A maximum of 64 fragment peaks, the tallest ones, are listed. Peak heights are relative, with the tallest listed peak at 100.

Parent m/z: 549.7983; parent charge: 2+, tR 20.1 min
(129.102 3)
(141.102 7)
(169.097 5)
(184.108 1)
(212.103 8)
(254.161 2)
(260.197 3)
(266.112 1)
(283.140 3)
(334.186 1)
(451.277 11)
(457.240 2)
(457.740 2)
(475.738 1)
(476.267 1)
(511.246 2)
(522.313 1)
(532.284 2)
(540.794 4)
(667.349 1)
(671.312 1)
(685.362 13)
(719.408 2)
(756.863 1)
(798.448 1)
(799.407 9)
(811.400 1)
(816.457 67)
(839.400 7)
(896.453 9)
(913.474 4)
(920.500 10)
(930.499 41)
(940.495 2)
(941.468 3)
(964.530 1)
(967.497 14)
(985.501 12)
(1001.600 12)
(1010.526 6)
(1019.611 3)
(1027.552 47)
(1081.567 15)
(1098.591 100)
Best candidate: APNPSRSEKL (99%)
Mods: none
Chemical formula: C46H79N15O16
Precursor error: -0.8 ppm
Bonds covered: 7 of 9
Source protein: Coiled-coil domain-containing protein 18 (CCDC18, Q5T9S5)
Neutral mass: 1097.582 Da
Order not fixed by the main ion series: S5-R6, S7-E8
Ions assigned:
260.20	y2+
476.27	y4+
719.41	y6+
816.46	y7+
930.50	y8+
1027.55	y9+
169.10	b2+
283.14	b3+
839.40	b8+
967.50	b9+
798.45	y7-H2O+
913.47	y8-NH3+
457.24	y8-NH3++
1010.53	y9-NH3+
266.11	b3-NH3+
475.74	b9-NH3++
141.10	a2+
811.40	a8+
540.79	precursor-H2O++
1098.59	precursor+
184.11	internal-PN-CO
212.10	internal-PN
685.36	internal-PSRSEK

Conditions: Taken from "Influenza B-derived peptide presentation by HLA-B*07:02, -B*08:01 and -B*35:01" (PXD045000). The specimen is from Homo sapiens. Sample details: strain: C1R.B*07:02; material: B-lymphoblastoid cells; genotype: transfected with HLA-B*07:02; treatment: uninfected; extract: HLA class I peptides immunopurified with W6/32 antibody; fraction: pool 7. Measurement was carried out with no protease digestion. Spectra from Q Exactive.